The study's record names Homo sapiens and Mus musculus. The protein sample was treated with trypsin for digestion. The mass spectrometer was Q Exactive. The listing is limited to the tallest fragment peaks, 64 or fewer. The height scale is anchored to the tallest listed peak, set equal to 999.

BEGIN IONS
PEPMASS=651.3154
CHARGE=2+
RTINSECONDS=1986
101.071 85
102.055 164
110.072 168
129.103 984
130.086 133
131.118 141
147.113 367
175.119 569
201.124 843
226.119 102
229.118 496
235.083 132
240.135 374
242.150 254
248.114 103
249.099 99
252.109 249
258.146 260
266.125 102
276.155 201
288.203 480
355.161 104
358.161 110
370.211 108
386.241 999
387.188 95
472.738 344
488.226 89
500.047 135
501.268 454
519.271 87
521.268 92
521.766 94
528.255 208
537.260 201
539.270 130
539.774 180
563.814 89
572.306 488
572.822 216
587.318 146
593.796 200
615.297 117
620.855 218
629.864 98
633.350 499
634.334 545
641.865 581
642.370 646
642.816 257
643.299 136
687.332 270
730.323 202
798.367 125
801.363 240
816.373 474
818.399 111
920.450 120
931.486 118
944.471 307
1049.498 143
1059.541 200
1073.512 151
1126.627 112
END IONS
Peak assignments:
mz,ion
147.113,y1
276.155,y2
501.268,y4
572.306,y5
687.332,y6
816.373,y7
944.471,y8
472.738,y8++
1073.512,y9
537.260,y9++
593.796,y10++
229.118,b2
358.161,b3
615.297,b5
730.323,b6
801.363,b7
129.103,y1-H2O
130.086,y1-NH3
258.146,y2-H2O
387.188,y3-NH3
798.367,y7-H2O
528.255,y9-H2O++
201.124,a2
355.161,int. PQE
101.071,imm Q
102.055,imm E
Assignment: DLEKEDAPQEK
Estimated probability: 99%
Mods: none
Elemental formula: C54H88N14O23
Share of listed intensity explained: 46%
Backbone bonds with an ion: 9 of 10
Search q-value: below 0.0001
Taxon: Homo sapiens
Order not fixed by the main ion series: P8-Q9